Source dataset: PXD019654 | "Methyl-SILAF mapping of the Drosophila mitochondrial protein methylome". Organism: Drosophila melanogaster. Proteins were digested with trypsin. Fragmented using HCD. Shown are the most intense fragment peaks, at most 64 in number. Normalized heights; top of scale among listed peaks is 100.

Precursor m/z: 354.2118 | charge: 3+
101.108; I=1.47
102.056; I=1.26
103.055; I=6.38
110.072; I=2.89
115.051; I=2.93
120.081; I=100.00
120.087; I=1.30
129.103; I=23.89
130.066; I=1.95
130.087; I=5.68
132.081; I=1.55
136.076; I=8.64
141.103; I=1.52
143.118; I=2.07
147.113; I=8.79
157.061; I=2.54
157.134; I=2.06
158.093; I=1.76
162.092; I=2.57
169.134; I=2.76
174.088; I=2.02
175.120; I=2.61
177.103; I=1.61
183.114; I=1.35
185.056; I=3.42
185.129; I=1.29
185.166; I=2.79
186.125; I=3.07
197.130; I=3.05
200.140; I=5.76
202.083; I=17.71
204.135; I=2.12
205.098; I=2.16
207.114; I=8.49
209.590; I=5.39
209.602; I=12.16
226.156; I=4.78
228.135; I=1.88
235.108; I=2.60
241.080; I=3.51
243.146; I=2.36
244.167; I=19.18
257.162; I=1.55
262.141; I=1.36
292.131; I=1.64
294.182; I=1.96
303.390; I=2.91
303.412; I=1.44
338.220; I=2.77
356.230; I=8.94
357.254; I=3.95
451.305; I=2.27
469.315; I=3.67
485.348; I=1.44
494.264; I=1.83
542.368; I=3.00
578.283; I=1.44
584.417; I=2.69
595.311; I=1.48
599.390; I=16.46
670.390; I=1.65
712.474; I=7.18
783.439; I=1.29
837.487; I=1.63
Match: FSNLGGKLPK [99%]
Modifications: none
Calculated monoisotopic mass: 1059.6077 Da
Precursor error: +5.5 ppm
Share of listed intensity explained: 69%
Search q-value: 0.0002
From protein: ATP-dependent zinc metalloprotease YME1L (YME1L, F3YDF1)
Explained peaks: imm K at 101.11; internal-GG at 115.05; imm F at 120.08; y1-H2O at 129.10; y1-NH3 at 130.09; y1 at 147.11; internal-SN-CO at 174.09; internal-GK at 186.13; internal-NL-CO at 200.14; internal-SN at 202.08; a2 at 207.11; y2-H2O at 226.16; internal-NL at 228.14; b2 at 235.11; internal-GGK at 243.15; y2 at 244.17; internal-LGGK at 356.23; y3 at 357.25; y4 at 485.35; y5 at 542.37; y6 at 599.39; y7 at 712.47